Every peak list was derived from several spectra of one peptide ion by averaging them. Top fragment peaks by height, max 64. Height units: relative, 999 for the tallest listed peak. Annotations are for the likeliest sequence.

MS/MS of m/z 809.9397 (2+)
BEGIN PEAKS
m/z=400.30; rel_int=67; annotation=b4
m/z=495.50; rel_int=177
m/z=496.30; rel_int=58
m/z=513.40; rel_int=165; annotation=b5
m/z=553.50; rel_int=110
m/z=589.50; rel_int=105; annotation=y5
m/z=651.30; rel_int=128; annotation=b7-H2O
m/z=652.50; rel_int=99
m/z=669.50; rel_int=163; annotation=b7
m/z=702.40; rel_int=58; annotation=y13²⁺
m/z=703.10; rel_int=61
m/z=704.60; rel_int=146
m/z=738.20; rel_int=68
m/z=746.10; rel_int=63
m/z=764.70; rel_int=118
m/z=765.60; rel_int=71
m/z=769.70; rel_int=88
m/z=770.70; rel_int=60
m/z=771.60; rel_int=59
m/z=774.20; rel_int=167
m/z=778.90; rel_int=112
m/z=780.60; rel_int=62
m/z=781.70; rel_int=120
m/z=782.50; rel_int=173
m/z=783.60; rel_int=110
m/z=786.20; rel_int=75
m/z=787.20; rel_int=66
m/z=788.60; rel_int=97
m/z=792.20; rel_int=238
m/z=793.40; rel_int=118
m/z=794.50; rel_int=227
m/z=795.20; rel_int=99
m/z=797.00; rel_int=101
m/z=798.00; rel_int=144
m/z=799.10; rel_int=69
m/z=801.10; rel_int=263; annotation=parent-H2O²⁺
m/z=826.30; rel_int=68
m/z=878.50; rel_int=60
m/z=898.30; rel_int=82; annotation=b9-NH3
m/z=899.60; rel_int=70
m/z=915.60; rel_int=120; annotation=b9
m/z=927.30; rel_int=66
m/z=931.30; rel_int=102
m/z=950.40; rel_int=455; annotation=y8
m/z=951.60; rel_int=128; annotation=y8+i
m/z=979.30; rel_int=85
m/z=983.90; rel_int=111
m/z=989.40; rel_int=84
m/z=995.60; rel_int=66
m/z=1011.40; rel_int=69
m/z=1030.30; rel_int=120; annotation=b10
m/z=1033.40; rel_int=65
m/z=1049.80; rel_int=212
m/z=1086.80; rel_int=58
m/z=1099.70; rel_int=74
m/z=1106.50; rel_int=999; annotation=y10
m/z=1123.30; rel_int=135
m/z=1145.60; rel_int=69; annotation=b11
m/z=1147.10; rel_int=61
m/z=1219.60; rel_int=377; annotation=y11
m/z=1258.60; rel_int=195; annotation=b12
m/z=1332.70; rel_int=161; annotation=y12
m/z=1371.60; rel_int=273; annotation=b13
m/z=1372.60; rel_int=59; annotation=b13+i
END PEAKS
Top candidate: NTALLGVM(ox)VDDLITK (0.99)
Modified residues: oxidation on M8
Share of listed intensity explained: 47%
Bond coverage: 10 of 14
From protein: Protein MTO1 homolog, mitochondrial (mto1, O13670)
Location: 424-438
Species: Schizosaccharomyces pombe

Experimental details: The sample was sourced from Schizosaccharomyces pombe. Fragmentation: CID. Fragment m/z values are accurate only to about 0.5.